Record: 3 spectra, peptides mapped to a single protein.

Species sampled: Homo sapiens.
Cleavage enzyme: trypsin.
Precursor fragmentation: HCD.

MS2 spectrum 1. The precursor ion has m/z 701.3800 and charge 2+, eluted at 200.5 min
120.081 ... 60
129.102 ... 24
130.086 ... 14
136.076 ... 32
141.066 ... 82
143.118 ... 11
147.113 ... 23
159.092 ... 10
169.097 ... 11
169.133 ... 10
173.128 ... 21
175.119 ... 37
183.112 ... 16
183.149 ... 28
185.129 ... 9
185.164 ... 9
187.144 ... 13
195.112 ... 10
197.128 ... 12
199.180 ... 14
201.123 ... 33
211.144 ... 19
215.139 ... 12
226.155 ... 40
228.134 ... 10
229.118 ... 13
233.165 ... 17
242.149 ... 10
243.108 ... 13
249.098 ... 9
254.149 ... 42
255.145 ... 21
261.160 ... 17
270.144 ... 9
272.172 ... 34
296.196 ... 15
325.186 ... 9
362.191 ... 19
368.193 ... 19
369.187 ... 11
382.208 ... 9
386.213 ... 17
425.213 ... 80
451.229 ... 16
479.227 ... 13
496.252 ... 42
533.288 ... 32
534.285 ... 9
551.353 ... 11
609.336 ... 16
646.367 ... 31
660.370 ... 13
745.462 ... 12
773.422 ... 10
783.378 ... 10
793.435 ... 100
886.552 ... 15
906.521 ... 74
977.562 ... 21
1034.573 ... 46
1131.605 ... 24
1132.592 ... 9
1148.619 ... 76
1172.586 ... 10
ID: (+43.01)-PINGAIFIFNPR (prob. 0.99)
Ions assigned:
mz,ion
120.081,immonium F
141.066,b1
175.119,y1
185.129,AI internal
226.155,a2
228.134,IN internal
233.165,IF-CO internal
242.149,GAI internal
243.108,NGA internal
254.149,b2
255.145,y2-NH3
261.160,IF internal
272.172,y2
368.193,b3
369.187,y3-NH3
386.213,y3
425.213,b4
479.227,b5-NH3
496.252,b5
533.288,y4
609.336,b6
646.367,y5
793.435,y6
906.521,y7
977.562,y8
1034.573,y9
1131.605,y10-NH3
1148.619,y10

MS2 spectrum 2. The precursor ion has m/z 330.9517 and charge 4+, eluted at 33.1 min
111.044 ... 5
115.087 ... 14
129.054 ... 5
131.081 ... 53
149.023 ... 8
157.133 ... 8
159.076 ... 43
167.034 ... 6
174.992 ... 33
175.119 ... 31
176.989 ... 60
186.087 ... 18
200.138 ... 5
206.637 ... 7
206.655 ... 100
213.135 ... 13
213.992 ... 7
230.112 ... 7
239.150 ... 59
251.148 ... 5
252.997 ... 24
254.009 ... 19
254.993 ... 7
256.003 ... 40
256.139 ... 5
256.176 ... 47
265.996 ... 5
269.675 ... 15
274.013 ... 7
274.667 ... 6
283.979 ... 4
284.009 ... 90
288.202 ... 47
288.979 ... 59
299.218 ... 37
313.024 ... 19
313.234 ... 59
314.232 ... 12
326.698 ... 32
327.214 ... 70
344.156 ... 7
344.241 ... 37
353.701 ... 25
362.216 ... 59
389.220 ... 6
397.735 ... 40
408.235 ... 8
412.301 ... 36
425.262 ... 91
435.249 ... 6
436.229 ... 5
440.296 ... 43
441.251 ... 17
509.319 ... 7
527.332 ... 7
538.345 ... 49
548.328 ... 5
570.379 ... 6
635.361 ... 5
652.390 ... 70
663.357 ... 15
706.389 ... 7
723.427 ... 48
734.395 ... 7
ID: VRAISAANLHLR (prob. 0.99)
Ions assigned:
mz,ion
131.081,SA-CO internal
159.076,SA internal
175.119,y1
186.087,AN internal
213.135,y3²⁺
230.112,SAA internal
239.150,b2-NH3
251.148,LH internal
256.176,b2
269.675,y4²⁺
288.202,y2
299.218,a3
326.698,y5²⁺
327.214,b3
344.156,SAAN internal
353.701,y6-NH3²⁺
362.216,y6²⁺
389.220,y7-NH3²⁺
397.735,y7²⁺
408.235,y3-NH3
412.301,a4
425.262,y3
436.229,ANLH internal
440.296,b4
441.251,y8²⁺
509.319,b5-H2O
527.332,b5
538.345,y4
635.361,y5-NH3
652.390,y5
723.427,y6

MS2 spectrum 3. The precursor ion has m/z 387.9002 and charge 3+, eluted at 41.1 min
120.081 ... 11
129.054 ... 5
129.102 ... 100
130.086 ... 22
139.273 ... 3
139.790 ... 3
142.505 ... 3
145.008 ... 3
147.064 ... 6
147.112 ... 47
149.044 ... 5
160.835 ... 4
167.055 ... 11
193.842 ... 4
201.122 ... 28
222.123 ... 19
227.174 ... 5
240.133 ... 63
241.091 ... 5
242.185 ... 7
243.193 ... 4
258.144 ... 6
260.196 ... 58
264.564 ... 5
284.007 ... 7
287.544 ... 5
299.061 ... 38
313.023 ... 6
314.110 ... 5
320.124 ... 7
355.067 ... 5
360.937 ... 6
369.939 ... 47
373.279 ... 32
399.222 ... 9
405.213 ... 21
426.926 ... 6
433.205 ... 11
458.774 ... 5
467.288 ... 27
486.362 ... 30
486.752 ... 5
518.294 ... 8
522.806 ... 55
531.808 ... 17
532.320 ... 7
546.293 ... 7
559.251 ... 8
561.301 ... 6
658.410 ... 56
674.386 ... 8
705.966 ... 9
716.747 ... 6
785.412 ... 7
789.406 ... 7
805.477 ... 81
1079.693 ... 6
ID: VEKFGDLILK (prob. 0.99)
Ions assigned:
mz,ion
120.081,immonium F
129.102,y1-H2O
130.086,y1-NH3
147.112,y1
201.122,a2
227.174,LI internal
240.133,EK-H2O internal
242.185,y2-H2O
258.144,EK internal
260.196,y2
320.124,FGD internal
373.279,y3
399.222,GDLI internal
405.213,EKF internal
433.205,FGDL internal
458.774,y8-NH3²⁺
467.288,y8²⁺
486.362,y4
522.806,y9-H2O²⁺
531.808,y9²⁺
561.301,b5
658.410,y6
789.406,b7
805.477,y7

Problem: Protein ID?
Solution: Pre-mRNA-processing-splicing factor 8 (PRPF8, Q6P2Q9).